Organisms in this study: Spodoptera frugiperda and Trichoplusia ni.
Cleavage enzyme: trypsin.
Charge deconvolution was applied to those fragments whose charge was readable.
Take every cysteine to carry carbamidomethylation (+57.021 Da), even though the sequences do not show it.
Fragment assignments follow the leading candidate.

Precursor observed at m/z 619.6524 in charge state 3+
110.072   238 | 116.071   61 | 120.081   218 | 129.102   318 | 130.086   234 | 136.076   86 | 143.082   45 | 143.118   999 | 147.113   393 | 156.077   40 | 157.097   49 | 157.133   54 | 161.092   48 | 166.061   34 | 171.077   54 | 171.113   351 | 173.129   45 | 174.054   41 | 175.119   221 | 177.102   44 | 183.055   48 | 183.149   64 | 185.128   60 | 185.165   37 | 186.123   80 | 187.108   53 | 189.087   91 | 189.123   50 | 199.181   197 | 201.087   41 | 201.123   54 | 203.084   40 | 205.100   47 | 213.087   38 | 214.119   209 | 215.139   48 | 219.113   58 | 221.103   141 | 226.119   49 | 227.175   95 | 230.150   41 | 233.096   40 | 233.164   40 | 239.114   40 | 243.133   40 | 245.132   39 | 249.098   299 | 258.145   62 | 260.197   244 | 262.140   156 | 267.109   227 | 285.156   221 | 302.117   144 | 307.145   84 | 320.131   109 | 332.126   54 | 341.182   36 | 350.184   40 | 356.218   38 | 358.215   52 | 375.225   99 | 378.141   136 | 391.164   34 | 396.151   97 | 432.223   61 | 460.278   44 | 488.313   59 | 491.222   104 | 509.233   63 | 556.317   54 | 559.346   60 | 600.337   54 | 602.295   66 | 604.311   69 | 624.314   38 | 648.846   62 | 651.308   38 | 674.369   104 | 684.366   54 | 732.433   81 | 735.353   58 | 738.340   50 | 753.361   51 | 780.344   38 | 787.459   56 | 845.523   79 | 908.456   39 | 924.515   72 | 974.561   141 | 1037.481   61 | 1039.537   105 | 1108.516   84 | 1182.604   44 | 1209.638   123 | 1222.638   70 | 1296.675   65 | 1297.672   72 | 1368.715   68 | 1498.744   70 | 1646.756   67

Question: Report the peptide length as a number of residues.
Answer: Its length is 18 residues.

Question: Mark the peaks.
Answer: y1+ +K (147.113); y2+ +I (260.197); y4+ +AE (460.278); y5+ +V (559.346); y6+ +D (674.369); y7+ +I (787.459); y8+ +H (924.515); y9+ +D (1039.537); y11+ +GI (1209.638); y12+ +S (1296.675); y12++ (648.846); y13++ +A (684.366); y14+ +M (1498.744); b2+ +AV (171.113); b3+ +S (258.145); y1-H2O+ (129.102); y1-NH3+ (130.086); b4-H2O+ (341.182); a2+ (143.118); a3+ (230.150); internal STMA (391.164); immonium H (110.072); y12+ isotope (1297.672)

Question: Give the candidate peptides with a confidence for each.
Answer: AVSTMASGIDHIDVAEIK
ID confidence: confident, 99%
Not ruled out: none